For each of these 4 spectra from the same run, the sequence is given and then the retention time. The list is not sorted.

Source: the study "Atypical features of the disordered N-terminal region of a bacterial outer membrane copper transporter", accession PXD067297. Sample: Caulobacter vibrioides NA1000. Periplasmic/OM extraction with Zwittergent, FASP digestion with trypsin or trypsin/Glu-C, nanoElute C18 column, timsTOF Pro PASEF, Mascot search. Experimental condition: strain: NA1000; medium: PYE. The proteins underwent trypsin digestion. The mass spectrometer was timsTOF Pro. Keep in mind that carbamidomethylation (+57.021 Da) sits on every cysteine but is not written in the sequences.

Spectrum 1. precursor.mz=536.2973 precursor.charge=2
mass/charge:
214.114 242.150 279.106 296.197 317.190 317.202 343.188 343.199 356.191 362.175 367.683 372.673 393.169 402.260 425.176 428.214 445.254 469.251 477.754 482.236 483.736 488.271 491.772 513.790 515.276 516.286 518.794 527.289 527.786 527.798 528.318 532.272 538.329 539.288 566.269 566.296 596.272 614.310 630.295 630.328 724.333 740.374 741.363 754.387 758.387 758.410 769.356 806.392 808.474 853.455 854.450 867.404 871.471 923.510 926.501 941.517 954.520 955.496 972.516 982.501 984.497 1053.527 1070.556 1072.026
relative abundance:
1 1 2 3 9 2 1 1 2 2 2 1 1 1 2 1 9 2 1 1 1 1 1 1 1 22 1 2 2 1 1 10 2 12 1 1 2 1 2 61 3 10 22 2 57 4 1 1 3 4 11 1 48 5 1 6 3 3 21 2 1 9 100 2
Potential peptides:
#1 VTLQNAQAAR, probability 99%
Labelled peaks:
317.190 y3
445.254 y4
516.286 y5
630.328 y6
758.387 y7
871.471 y8
972.516 y9
741.363 y7-NH3
854.450 y8-NH3
955.496 y9-NH3
477.754 y9-H2O++
296.197 b3-H2O
527.289 precursor-H2O++
527.786 precursor-NH3++
242.150 LQ internal
343.199 TLQ internal
356.191 LQN internal
Recorded at 17.8 min

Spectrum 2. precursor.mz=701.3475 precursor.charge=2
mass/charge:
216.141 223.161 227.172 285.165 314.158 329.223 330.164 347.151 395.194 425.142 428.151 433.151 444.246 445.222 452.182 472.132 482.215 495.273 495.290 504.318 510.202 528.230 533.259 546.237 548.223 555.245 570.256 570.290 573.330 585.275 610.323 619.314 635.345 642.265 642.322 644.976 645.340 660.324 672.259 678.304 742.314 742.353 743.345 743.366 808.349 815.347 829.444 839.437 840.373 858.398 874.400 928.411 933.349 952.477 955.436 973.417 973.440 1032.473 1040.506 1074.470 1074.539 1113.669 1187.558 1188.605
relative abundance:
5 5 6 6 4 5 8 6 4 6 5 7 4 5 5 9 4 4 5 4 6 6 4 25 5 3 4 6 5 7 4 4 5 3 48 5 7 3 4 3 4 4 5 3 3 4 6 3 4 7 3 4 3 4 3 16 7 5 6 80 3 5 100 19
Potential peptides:
#1 TILTDTDPHFIE, probability 99%
Labelled peaks:
642.322 y5
858.398 y7
973.417 y8
1074.470 y9
1187.558 y10
645.340 b6
840.373 y7-H2O
585.275 y10-H2O++
742.353 b7-H2O
330.164 LTD internal
495.273 PHFI internal
Recorded at 39.2 min

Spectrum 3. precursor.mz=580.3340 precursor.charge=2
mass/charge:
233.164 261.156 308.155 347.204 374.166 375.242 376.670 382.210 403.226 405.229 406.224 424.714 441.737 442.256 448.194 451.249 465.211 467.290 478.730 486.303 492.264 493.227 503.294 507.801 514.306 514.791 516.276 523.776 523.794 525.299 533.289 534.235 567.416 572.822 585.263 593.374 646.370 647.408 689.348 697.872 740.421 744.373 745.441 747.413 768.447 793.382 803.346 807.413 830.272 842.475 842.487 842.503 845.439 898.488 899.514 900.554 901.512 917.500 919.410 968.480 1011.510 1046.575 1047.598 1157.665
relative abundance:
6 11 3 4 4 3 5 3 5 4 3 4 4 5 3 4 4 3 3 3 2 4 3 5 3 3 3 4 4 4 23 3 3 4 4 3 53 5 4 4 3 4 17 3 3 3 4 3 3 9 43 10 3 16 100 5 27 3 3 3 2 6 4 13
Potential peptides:
#1 IFGPVLQMVR, probability 99%
Labelled peaks:
405.229 y3
533.289 y4
646.370 y5
745.441 y6
842.487 y7
899.514 y8
1046.575 y9
523.794 y9++
261.156 b2
514.306 b5
233.164 a2
Recorded at 48.3 min

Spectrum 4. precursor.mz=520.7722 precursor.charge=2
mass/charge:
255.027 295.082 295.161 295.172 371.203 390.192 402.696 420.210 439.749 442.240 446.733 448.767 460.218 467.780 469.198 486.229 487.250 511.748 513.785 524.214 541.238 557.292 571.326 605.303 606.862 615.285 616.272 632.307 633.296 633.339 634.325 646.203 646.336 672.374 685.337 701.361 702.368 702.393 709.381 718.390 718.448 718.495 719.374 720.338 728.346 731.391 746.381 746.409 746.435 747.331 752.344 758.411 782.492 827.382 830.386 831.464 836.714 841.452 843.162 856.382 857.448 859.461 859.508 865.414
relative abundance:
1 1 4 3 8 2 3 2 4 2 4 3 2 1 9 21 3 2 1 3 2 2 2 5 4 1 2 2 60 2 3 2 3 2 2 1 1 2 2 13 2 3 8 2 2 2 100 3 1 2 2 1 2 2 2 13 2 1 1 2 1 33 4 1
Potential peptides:
#1 RVDDFILY, probability 98%
Labelled peaks:
295.161 y2
371.203 b3
486.229 b4
633.296 b5
746.381 b6
859.461 b7
469.198 b4-NH3
615.285 b5-H2O
616.272 b5-NH3
841.452 b7-H2O
605.303 a5
718.390 a6
831.464 a7
Recorded at 42.9 min